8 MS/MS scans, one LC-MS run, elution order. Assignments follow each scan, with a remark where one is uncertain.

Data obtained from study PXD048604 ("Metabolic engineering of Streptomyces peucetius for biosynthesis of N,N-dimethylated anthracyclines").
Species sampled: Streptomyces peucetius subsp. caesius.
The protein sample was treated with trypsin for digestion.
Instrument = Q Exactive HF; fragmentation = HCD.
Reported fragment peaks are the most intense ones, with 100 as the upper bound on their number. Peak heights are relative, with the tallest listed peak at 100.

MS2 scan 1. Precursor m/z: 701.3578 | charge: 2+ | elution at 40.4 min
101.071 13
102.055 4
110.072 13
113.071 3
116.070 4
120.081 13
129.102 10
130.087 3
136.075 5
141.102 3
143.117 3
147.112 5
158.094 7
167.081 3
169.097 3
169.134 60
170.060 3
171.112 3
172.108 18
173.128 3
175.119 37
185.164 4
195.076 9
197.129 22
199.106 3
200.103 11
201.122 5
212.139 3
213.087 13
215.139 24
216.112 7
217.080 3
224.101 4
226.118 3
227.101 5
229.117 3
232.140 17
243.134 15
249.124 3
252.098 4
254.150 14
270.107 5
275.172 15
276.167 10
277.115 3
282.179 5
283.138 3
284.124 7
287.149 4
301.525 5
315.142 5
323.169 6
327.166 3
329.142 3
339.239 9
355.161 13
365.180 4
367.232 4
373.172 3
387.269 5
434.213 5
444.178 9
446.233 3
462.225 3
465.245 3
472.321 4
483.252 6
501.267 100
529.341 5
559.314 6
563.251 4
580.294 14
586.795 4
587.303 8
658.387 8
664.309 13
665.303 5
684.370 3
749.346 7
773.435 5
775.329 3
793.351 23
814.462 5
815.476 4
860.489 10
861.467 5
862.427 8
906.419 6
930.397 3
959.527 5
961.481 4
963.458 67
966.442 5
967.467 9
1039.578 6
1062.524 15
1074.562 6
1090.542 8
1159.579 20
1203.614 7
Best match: IEPVGLETEMQR, probability 0.99
Mass error: +2.9 ppm
Cleavages seen: 6 of 11
Interpreted peaks: 101.071: Q immonium | 102.055: E immonium | 158.094: y1-NH3 | 175.119: y1 | 215.139: a2 | 243.134: b2 | 254.150: internal PVG | 367.232: internal PVGL | 580.294: y10 2+ | 664.309: y5 | 793.351: y6 | 963.458: y8 | 1062.524: y9 | 1159.579: y10

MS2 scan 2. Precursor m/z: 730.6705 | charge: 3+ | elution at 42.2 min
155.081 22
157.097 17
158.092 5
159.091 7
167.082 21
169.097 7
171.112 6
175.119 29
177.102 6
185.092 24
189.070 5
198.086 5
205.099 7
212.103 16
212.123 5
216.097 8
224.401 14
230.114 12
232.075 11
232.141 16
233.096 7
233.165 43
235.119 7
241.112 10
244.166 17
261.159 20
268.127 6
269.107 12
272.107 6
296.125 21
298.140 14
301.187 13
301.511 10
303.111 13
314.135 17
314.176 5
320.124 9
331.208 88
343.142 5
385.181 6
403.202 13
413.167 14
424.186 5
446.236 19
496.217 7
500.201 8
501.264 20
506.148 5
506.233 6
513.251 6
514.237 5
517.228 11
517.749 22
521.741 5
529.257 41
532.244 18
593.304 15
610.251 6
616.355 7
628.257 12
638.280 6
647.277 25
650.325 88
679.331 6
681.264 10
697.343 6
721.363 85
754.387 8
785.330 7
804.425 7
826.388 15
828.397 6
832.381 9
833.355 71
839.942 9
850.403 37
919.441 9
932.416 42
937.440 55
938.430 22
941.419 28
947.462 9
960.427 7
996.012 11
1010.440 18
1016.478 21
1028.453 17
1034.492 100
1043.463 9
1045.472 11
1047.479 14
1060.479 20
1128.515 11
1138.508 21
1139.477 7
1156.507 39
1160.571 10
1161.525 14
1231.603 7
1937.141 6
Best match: FLMHPAEDSQPSEAGFDVGR, probability 0.99
Mass error: +2.2 ppm
Cleavages seen: 16 of 19
Interpreted peaks: 157.097: internal VG | 158.092: y1-NH3 | 167.082: internal PS-H2O | 169.097: internal PA | 175.119: y1 | 177.102: internal GF-CO | 185.092: internal PS | 198.086: internal SQ-H2O | 205.099: internal GF | 216.097: internal SQ | 232.141: y2 | 233.165: a2 | 235.119: internal HP | 241.112: internal MH-CO | 261.159: b2 | 269.107: internal MH | 296.125: internal PSE-H2O | 298.140: internal PAE | 314.135: internal PSE | 320.124: internal GFD | 331.208: y3 | 413.167: internal PAED | 446.236: y4 | 500.201: internal PAEDS | 501.264: a4 | 517.749: y10 2+ | 529.257: b4 | 593.304: y5 | 628.257: internal PAEDSQ | 650.325: y6 | 679.331: b6-H2O | 697.343: b6 | 721.363: y7 | 826.388: b7 | 850.403: y8 | 937.440: y9 | 941.419: b8 | 1010.440: b9-H2O | 1016.478: y10-H2O | 1028.453: b9 | 1034.492: y10 | 1128.515: a10 | 1138.508: b10-H2O | 1139.477: b10-NH3 | 1156.507: b10

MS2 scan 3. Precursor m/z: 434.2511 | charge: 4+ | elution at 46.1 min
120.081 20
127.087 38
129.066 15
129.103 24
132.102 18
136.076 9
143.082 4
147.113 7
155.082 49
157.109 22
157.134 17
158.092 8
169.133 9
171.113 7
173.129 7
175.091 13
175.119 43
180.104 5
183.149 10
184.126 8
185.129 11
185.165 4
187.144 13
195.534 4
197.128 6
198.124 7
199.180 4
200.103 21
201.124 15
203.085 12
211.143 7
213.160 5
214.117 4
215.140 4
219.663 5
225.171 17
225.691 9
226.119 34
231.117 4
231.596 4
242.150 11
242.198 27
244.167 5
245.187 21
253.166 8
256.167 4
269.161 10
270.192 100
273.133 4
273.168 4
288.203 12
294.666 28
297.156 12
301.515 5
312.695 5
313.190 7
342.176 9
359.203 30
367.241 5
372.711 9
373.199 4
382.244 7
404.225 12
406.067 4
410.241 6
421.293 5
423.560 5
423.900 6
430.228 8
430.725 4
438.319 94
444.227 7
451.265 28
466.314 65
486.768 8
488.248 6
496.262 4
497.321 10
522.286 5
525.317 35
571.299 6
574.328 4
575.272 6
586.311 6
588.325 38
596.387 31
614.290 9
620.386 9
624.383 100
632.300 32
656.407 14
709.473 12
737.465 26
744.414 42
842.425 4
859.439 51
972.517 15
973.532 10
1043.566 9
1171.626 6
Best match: RLPVPGAALDGVHYLR, probability 0.99
Mass error: +0.9 ppm
Cleavages seen: 13 of 15
Interpreted peaks: 127.087: b2-NH3 2+ | 136.076: Y immonium | 157.109: y1-H2O | 158.092: y1-NH3 | 175.119: y1 | 184.126: b3 2+ | 200.103: internal GAA | 226.119: internal PGA | 242.198: a2 | 253.166: b2-NH3 | 256.167: internal AAL | 270.192: b2 | 288.203: y2 | 294.666: y4 2+ | 297.156: internal PGAA | 367.241: b3 | 372.711: y6 2+ | 410.241: internal PGAAL | 423.560: y12 3+ | 430.228: y7 2+ | 438.319: a4 | 451.265: y3 | 466.314: b4 | 486.768: y8 2+ | 522.286: y9 2+ | 571.299: y4-NH3 | 586.311: y11 2+ | 588.325: y4 | 620.386: b6 | 744.414: y6 | 842.425: y7-NH3 | 859.439: y7 | 972.517: y8 | 1043.566: y9 | 1171.626: y11

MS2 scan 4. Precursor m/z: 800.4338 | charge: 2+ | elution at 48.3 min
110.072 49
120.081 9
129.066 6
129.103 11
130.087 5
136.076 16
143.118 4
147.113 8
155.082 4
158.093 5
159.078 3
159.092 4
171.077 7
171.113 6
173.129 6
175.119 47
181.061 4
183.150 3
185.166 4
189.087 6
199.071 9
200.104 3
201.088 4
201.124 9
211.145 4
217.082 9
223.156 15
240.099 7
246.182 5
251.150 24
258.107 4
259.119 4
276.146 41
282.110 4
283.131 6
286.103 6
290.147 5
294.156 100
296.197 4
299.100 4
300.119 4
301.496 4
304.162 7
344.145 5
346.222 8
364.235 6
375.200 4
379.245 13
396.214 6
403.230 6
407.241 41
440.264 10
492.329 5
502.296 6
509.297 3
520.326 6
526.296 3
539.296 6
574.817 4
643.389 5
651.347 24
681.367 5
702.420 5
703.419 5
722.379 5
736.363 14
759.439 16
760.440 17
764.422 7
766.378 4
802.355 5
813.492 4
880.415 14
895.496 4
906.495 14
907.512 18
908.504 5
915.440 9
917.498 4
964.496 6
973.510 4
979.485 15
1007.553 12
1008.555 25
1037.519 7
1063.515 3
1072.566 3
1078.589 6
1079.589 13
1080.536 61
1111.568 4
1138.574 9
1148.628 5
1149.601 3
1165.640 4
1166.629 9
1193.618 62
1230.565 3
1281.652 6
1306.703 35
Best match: GVHIITVNDYLAER, probability 0.50; GVHLITVNDYLAER, probability 0.50
Interpreted peaks, taking the likeliest candidate: 110.072: H immonium | 129.103: a2 | 136.076: Y immonium | 158.093: y1-NH3 | 173.129: internal TV-CO | 175.119: y1 | 201.088: internal AE | 201.124: internal TV | 223.156: internal HI-CO | 251.150: internal HI | 276.146: b3-H2O | 294.156: b3 | 304.162: y2 | 364.235: internal HII | 375.200: y3 | 379.245: a4 | 407.241: b4 | 492.329: a5 | 520.326: b5 | 651.347: y5 | 722.379: y12 2+ | 766.378: y6 | 880.415: y7 | 979.485: y8 | 1063.515: y9-NH3 | 1080.536: y9 | 1193.618: y10 | 1306.703: y11
Looks chimeric with: ESTDSATFGSLVIDR [z=2] - 217.082: b2 | 290.147: y2 | 403.230: y3 | 502.296: y4 | 702.420: y6 | 759.439: y7 | 1007.553: y9 | 1078.589: y10

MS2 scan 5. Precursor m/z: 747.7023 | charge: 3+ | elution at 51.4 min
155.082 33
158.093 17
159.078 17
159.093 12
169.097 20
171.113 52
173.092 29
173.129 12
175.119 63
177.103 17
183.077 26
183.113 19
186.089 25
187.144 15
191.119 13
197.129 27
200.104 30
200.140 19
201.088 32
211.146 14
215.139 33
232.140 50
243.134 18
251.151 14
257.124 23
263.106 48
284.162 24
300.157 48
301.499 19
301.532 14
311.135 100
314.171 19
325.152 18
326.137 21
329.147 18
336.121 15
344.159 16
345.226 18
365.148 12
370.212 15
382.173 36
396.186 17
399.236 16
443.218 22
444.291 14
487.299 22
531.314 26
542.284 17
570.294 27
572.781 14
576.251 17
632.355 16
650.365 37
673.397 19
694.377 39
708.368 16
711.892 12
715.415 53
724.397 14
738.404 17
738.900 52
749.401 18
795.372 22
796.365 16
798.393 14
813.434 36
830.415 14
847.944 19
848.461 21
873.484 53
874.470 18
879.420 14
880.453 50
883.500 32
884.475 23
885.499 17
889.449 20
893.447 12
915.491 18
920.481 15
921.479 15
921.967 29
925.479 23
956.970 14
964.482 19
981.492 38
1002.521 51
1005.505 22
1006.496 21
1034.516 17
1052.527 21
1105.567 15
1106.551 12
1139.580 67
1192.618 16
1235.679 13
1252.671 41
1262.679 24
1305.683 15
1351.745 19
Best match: EAQSMSANAVLHEAETQVLGR, probability 0.99
Mass error: -0.2 ppm
Cleavages seen: 14 of 20
Interpreted peaks: 158.093: y1-NH3 | 173.092: a2 | 175.119: y1 | 183.077: b2-H2O | 201.088: b2 | 232.140: y2 | 257.124: internal ANA | 311.135: b3-H2O | 329.147: b3 | 344.159: internal SANA | 345.226: y3 | 444.291: y4 | 570.294: y10 2+ | 673.397: y6 | 711.892: y13 2+ | 847.944: y16 2+ | 873.484: y8 | 956.970: y18 2+ | 1002.521: y9 | 1139.580: y10 | 1252.671: y11 | 1351.745: y12

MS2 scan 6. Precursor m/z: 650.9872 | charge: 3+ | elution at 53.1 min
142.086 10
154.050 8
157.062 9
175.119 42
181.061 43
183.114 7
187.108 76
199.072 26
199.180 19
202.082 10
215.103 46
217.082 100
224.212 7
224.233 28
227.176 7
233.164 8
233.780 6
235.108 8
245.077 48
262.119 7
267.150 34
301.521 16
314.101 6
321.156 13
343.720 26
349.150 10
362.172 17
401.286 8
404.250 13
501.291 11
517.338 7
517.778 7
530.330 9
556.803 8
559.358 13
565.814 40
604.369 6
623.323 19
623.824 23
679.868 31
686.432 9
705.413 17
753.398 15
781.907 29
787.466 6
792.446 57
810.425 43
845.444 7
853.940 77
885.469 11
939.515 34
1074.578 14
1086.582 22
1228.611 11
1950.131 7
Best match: DESGGFIDEVTDREILR, probability 0.99
Mass error: +3.4 ppm
Cleavages seen: 12 of 16
Interpreted peaks: 175.119: y1 | 199.180: internal IL-CO | 202.082: internal SGG | 217.082: a2 | 227.176: internal IL | 245.077: b2 | 262.119: internal GGF | 314.101: b3-H2O | 343.720: y5 2+ | 349.150: internal SGGF | 401.286: y3 | 501.291: y8 2+ | 530.330: y4 | 556.803: y9-H2O 2+ | 565.814: y9 2+ | 623.323: y10 2+ | 623.824: y10 2+ isotope | 679.868: y11 2+ | 686.432: y5 | 753.398: y12 2+ | 781.907: y13 2+ | 810.425: y14 2+ | 853.940: y15 2+ | 1228.611: y10-NH3
Looks chimeric with: DVFFSTSLGTVK [z=2] - 215.103: b2 | 362.172: b3 | 404.250: y4 | 517.338: y5 | 604.369: y6 | 705.413: y7 | 792.446: y8 | 939.515: y9 | 1086.582: y10

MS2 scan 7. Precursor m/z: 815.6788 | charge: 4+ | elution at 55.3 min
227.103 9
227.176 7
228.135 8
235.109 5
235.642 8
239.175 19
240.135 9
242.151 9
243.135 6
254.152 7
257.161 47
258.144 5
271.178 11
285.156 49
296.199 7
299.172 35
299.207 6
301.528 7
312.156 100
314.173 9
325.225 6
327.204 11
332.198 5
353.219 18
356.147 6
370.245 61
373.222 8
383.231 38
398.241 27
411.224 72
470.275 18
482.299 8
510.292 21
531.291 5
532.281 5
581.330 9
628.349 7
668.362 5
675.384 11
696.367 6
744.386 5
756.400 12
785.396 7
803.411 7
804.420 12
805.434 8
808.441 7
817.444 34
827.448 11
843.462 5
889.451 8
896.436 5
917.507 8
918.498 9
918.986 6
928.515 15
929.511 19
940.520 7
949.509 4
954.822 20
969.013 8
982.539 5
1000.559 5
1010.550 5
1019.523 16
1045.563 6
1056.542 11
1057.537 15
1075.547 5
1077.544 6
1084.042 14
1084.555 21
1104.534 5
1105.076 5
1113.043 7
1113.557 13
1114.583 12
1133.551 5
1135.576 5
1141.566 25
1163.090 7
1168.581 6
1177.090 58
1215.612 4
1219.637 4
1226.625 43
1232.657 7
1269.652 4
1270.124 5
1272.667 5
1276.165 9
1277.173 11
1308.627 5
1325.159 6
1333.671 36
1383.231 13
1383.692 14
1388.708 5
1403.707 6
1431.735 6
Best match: LAGGVPVDVVADETTGYRVSVEQLEAARTEK, probability 0.99
Mass error: +4.0 ppm
Cleavages seen: 16 of 30
Interpreted peaks: 242.151: b3 | 254.152: internal GVP | 258.144: y2-H2O | 271.178: a4 | 285.156: internal AGGV | 296.199: internal VPV | 299.172: b4 | 312.156: internal PVD | 314.173: internal VDV | 353.219: internal GVPV | 370.245: a5 | 398.241: b5 | 411.224: internal VPVD | 510.292: internal PVDVV | 581.330: internal PVDVVA | 675.384: y6 | 804.420: y7 | 889.451: y24 3+ | 917.507: y8 | 918.498: y16 2+ | 954.822: y26 3+ | 969.013: y17 2+ | 1019.523: y18 2+ | 1045.563: y9 | 1075.547: y19-NH3 2+ | 1084.042: y19 2+ | 1141.566: y20 2+ | 1163.090: b23-H2O 2+ | 1168.581: y21-NH3 2+ | 1177.090: y21 2+ | 1219.637: b24-H2O 2+ | 1226.625: y22 2+ | 1276.165: y23 2+ | 1325.159: y24-NH3 2+ | 1333.671: y24 2+ | 1431.735: y26 2+

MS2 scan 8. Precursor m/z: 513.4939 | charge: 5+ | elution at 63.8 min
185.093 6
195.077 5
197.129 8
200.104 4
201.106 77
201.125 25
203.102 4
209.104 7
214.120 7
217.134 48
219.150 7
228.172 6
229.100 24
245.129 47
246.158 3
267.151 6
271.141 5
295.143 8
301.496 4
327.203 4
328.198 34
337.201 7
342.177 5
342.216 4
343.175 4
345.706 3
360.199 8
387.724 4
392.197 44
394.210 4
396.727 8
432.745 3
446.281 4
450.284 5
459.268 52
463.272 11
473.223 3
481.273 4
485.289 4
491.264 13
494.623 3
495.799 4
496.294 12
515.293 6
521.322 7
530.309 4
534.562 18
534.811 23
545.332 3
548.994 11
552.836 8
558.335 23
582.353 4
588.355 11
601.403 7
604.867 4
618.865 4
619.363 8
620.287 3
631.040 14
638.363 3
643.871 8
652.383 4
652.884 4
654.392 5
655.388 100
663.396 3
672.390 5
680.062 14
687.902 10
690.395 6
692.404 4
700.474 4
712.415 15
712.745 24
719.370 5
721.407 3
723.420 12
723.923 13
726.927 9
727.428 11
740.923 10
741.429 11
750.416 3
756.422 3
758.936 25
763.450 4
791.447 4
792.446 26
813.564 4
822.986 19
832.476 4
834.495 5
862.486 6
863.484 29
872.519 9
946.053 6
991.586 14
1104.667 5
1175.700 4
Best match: LSPMPFFVKAAAQALKAHPVVNAR, probability 0.99
Mass error: +2.9 ppm
Cleavages seen: 20 of 23
Interpreted peaks: 185.093: internal SP | 197.129: internal PV | 200.104: internal AQ | 201.106: internal PM-CO | 201.125: b2 | 209.104: internal AH | 214.120: internal VN | 217.134: internal PF-CO | 228.172: internal VK | 229.100: internal PM | 245.129: internal PF | 246.158: y2 | 267.151: internal FF-CO | 271.141: internal AAQ | 295.143: internal FF | 328.198: y6 2+ | 337.201: internal KAH | 342.177: internal AAAQ | 342.216: internal KAAA | 343.175: y3-NH3 | 360.199: y3 | 392.197: internal PFF | 394.210: internal FFV | 396.727: y7 2+ | 450.284: internal LKAH | 459.268: y4 | 473.223: internal PMPF | 481.273: internal PVVNA | 491.264: internal PFFV | 496.294: y9 2+ | 548.994: y16 3+ | 552.836: y10 2+ | 558.335: y5 | 588.355: y11 2+ | 619.363: internal PFFVK | 620.287: internal PMPFF | 631.040: y18 3+ | 638.363: y6-NH3 | 643.871: y12-NH3 2+ | 652.383: y12 2+ | 652.884: y12 2+ isotope | 655.388: y6 | 680.062: y19 3+ | 687.902: y13 2+ | 690.395: internal PFFVKA | 712.415: y20 3+ | 712.745: y20 3+ isotope | 723.420: y14 2+ | 723.923: y14 2+ isotope | 758.936: y15 2+ | 792.446: y7 | 822.986: y16 2+ | 863.484: y8 | 872.519: y17 2+ | 946.053: y18 2+ | 991.586: y9 | 1104.667: y10 | 1175.700: y11